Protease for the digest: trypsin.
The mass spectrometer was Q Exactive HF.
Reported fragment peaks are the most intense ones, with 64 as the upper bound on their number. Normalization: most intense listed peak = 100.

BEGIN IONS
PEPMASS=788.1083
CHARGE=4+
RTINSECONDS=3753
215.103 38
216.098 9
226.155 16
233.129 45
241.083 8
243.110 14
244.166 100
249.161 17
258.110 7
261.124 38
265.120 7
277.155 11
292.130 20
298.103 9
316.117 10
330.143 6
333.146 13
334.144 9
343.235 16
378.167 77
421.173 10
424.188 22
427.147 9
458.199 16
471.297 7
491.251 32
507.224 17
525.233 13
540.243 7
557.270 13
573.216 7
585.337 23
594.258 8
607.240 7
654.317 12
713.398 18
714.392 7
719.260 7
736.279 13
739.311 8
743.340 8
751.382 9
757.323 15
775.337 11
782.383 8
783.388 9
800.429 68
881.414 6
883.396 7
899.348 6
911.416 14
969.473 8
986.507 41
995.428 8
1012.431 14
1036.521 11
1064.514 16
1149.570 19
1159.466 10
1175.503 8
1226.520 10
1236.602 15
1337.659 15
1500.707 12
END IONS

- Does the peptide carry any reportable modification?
  No modifications to list.

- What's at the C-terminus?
  Lysine, symbol K.

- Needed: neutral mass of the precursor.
  Mass (neutral) 3148.404 Da, computed as (m/z − 1.00728) × 4.

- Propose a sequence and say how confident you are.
  DVYIYQEGEEYPYYTSYWSQNQVPK - secure, 99%

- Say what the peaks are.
  215.103 (b2), 216.098 (internal-SQ), 226.155 (y2-18), 233.129 (internal-YP-28), 243.110 (internal-QN), 244.166 (y2), 249.161 (internal-YI-28), 258.110 (internal-QE), 261.124 (internal-YP), 265.120 (internal-YT), 277.155 (internal-YI), 292.130 (internal-YQ), 298.103 (internal-EGE-18), 316.117 (internal-EGE), 330.143 (internal-SQN), 343.235 (y3), 378.167 (b3), 421.173 (internal-YQE), 424.188 (internal-YPY), 458.199 (internal-SQNQ), 471.297 (y4), 491.251 (b4), 525.233 (internal-PYYT), 585.337 (y5), 654.317 (b5), 713.398 (y6), 775.337 (internal-PYYTSY), 800.429 (y7), 911.416 (b7), 969.473 (y8-17), 986.507 (y8), 1149.570 (y9), 1226.520 (b10), 1236.602 (y10), 1337.659 (y11), 1500.707 (y12)

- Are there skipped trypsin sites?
  Zero.

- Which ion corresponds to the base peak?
  Assignment for m/z 244.166: y2, i.e. the last 2 residues (PK), charge 1+.